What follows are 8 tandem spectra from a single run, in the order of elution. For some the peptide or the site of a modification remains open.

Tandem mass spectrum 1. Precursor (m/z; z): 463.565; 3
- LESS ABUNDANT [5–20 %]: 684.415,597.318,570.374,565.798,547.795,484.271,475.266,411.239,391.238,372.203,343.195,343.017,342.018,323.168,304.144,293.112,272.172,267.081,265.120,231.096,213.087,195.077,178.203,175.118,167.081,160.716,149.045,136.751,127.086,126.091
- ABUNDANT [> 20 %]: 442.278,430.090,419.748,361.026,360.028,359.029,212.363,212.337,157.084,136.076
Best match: EEYEGPNKK(ac)PR (fairly confident)
Fragment matches: 126.091 is Imm-K(ac)-NH3 | 136.076 is Imm-Y | 175.118 is y1 | 231.096 is a2 | 265.120 is int(EY-CO) | 272.172 is y2 | 293.112 is int(EY) | 391.238 is y6++ | 411.239 is y7-NH3++ | 419.748 is y7++ | 442.278 is y3 | 475.266 is y8-H2O++ | 484.271 is y8++ | 565.798 is y9++ | 570.374 is y4 | 684.415 is y5

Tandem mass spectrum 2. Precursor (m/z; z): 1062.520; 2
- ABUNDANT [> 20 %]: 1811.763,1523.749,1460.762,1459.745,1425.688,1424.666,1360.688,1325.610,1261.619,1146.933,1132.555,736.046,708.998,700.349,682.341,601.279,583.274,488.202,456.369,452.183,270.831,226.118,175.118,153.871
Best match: EDDKLVVEC(cam)VM(ox)K(ac)GVTSTR (fairly confident)
Fragment matches: 175.118 is y1 | 488.202 is b4 | 583.274 is b5-H2O | 601.279 is b5 | 682.341 is b6-H2O | 700.349 is b6 | 1261.619 is y11-CH4SO | 1325.610 is y11 | 1360.688 is y12-CH4SO | 1424.666 is y12 | 1459.745 is y13-CH4SO | 1523.749 is y13

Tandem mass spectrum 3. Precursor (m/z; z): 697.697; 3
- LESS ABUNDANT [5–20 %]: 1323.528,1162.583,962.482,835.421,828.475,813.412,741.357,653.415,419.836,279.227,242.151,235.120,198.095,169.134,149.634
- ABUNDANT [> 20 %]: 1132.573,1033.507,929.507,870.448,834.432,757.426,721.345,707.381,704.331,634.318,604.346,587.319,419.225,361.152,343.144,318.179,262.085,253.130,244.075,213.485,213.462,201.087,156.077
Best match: KMDVLK(ac)ATAEQISSQTGNK (confident)
Fragment matches: 318.179 is y3 | 419.225 is y4 | 587.319 is b5 | 634.318 is y6 | 704.331 is y7-NH3 | 721.345 is y7 | 757.426 is b6 | 828.475 is b7 | 834.432 is y8 | 929.507 is b8 | 962.482 is y9 | 1162.583 is y11

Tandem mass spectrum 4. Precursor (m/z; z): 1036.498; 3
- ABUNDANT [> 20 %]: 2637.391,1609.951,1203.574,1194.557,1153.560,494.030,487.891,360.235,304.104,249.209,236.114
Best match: TESTLK(ac)TTQFSC(cam)TLGEKFEETTADGRK (tentative); (ac)-TESTLKTTQFSC(cam)TLGEKFEETTADGRK (doubtful)
Fragment matches for the leading candidate: 360.235 is y3 | 1153.560 is y10 | 1194.557 is y21-H2O++ | 1203.574 is y21++

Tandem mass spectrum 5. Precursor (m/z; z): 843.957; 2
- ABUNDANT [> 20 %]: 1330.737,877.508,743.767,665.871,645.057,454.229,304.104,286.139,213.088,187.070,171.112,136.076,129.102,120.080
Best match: GEVAPDAK(ac)SFVLNLGK (fairly confident)
Fragment matches: 120.080 is Imm-F | 129.102 is y1-H2O | 171.112 is int(VA) | 187.070 is b2 | 213.088 is int(PD) | 286.139 is b3 | 454.229 is b5 | 665.871 is y12++ | 877.508 is y8 | 1330.737 is y12

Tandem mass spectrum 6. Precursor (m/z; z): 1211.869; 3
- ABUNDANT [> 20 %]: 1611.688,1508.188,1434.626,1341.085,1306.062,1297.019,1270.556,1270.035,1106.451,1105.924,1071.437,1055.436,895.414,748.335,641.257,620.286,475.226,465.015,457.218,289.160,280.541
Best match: NVWGYFSVAATGGLHEFADSQFGHC(cam)FSWGENR (fairly confident)
Fragment matches: 289.160 is y2 | 457.218 is b4 | 475.226 is y4 | 620.286 is b5 | 748.335 is y6 | 895.414 is y7 | 1055.436 is y8 | 1270.035 is y22++ | 1341.085 is y24++ | 1434.626 is b26-H2O++ | 1611.688 is y13

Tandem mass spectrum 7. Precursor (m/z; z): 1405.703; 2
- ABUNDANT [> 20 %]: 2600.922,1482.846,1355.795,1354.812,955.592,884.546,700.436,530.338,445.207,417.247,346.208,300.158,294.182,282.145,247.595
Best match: EK(ac)YC(cam)TFNDDIQGTAAVALAGLLAAQK (leaning); (ac)-EKYC(cam)TFNDDIQGTAAVALAGLLAAQK (doubtful)
Fragment matches for the leading candidate: 282.145 is b2-H2O | 300.158 is b2 | 346.208 is y3 | 417.247 is y4 | 445.207 is b3-H2O | 530.338 is y5 | 700.436 is y7 | 884.546 is y9 | 955.592 is y10 | 1354.812 is y15 | 1482.846 is y16

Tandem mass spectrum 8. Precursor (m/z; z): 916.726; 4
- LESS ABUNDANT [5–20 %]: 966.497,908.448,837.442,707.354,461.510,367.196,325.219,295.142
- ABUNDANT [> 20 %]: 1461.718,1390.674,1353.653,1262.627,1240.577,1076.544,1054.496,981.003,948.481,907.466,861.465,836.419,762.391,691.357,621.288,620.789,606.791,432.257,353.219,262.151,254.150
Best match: ALEQGHTVAM(ox)WIPGVVPLSSLAQWGASVAMQAVSR (fairly confident)
Fragment matches: 254.150 is int(PGV) | 262.151 is y2 | 353.219 is int(PGVV) | 432.257 is y4 | 620.789 is b11++ | 621.288 is b11++ isotope | 691.357 is y6 | 762.391 is y7 | 836.419 is b8 | 861.465 is y8 | 907.466 is b9 | 948.481 is y9 | 1054.496 is b10 | 1076.544 is y11 | 1240.577 is b11 | 1262.627 is y12 | 1353.653 is b12 | 1390.674 is y13 | 1461.718 is y14

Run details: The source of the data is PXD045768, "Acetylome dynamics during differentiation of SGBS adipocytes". Sample: Homo sapiens. The sample: strain: SGBS; material: differentiating adipocytes (cells); treatment: adipogenic differentiation; extract: acetyl-lysine immunoaffinity enriched peptides. Digested with trypsin. Data were collected on Q Exactive HF.